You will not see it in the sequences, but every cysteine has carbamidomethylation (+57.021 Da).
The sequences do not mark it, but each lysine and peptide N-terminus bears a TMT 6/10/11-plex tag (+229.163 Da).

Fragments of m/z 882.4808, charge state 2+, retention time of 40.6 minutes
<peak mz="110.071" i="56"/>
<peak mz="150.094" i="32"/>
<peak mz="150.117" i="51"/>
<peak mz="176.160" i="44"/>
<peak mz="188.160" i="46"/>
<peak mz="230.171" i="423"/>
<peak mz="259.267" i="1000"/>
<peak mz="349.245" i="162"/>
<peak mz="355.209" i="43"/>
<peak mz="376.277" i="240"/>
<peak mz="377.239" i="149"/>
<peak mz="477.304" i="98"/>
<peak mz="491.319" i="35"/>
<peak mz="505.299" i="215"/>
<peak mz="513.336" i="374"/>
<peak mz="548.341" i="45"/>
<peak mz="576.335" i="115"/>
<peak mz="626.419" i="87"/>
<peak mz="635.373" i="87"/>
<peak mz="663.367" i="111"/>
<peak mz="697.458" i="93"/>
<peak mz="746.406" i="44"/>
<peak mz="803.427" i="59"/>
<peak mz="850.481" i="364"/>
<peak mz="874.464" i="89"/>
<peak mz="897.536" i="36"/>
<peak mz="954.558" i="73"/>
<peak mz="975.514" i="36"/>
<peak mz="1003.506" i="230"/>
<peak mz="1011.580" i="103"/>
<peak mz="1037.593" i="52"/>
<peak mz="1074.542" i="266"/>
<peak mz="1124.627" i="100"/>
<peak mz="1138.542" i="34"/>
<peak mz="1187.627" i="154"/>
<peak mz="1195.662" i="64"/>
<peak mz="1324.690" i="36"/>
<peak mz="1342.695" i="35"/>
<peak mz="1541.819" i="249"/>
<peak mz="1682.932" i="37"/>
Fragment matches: immonium H 110.071 | intact tag 230.171 | a1 349.245 | y1 376.277 | b1 377.239 | a2 477.304 | b2 505.299 | y2 513.336 | a3 548.341 | b3 576.335 | y3 626.419 | a4 635.373 | b4 663.367 | y4 697.458 | b5-CH4SO 746.406 | b6-CH4SO 803.427 | precursor-CH4SO 2+ 850.481 | b7-CH4SO 874.464 | y6 897.536 | y7 954.558 | b8-CH4SO 1003.506 | y8-CH4SO 1037.593 | b9-CH4SO 1074.542 | y9-CH4SO 1124.627 | b9 1138.542 | b10-CH4SO 1187.627 | y10-CH4SO 1195.662 | b11-CH4SO 1324.690
Best match: FQASM[Oxidation]GAEAIHK
Chance of being right: 99%
Modifications: oxidation on M5 | Molecular formula: C72[13C]8H128N18[15N]2O22S | Explained intensity: 69% | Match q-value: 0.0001 | Protein match: DNA-directed RNA polymerase subunit beta' (rpoC, P37871) | Organism: Bacillus subtilis | Observed mass: 1762.947 Da

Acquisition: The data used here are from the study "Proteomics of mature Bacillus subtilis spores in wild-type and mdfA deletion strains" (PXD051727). Origin (species): Bacillus subtilis PY79. Recorded for this sample: strain: PY79; material: mature spores; extract: high pH reversed-phase peptide fraction; fraction: 5. Digestion: trypsin. The instrument in this experiment was Orbitrap Fusion.